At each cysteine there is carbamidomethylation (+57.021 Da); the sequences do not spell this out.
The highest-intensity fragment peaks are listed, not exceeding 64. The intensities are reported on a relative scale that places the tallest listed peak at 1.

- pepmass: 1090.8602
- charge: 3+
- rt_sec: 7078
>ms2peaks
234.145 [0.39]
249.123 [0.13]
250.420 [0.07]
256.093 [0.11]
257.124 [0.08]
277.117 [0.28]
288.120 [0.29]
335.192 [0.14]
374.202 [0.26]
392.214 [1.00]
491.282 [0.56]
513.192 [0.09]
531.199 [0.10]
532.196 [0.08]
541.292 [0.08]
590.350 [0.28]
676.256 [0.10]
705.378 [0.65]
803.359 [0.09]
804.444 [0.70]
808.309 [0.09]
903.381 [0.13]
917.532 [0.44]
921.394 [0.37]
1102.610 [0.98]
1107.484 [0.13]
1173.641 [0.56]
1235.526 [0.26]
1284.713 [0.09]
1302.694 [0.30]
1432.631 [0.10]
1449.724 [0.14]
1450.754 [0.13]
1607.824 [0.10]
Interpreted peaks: 234.145 -> y2 +SK | 335.192 -> y3 +T | 392.214 -> y4 +G | 491.282 -> y5 +V | 590.350 -> y6 +V | 705.378 -> y7 +D | 804.444 -> y8 +V | 917.532 -> y9 +L | 1102.610 -> y11 +GQ | 1173.641 -> y12 +A | 1302.694 -> y13 +E | 1607.824 -> y16 +GTF | 288.120 -> b3 +TAD | 531.199 -> b6 +AGD | 808.309 -> b8 +YN | 921.394 -> b9 +L | 1235.526 -> b12 +GQE | 374.202 -> y4-H2O | 513.192 -> b6-H2O | 676.256 -> b7-H2O | 903.381 -> b9-H2O | 1432.631 -> b14-NH3 | 249.123 -> int. TF | 257.124 -> int. AGQ | 277.117 -> int. FE
Proposed sequence: TADAGDYNLGQELTVDGTFEAGQLVDVVGTSK
Certainty: very strong
Other possibilities: nothing close
Elemental formula: C140H220N36O54 | Monoisotopic mass: 3269.5576 Da | Share of listed intensity explained: 90% | Backbone bonds with an ion: 17 of 31 | Observed mass: 3269.559 Da | Order not fixed by the main ion series: T1-D3, A4-D6, Y7-N8, G10-E12, L13-D16, G17-F19, G22-Q23, S31-K32

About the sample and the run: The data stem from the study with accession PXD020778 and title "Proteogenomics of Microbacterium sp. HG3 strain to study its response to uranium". The biological source of the sample is Microbacterium sp. Experimental condition: strain: HG3. Digestion protease: trypsin. MS/MS acquired on Q Exactive HF.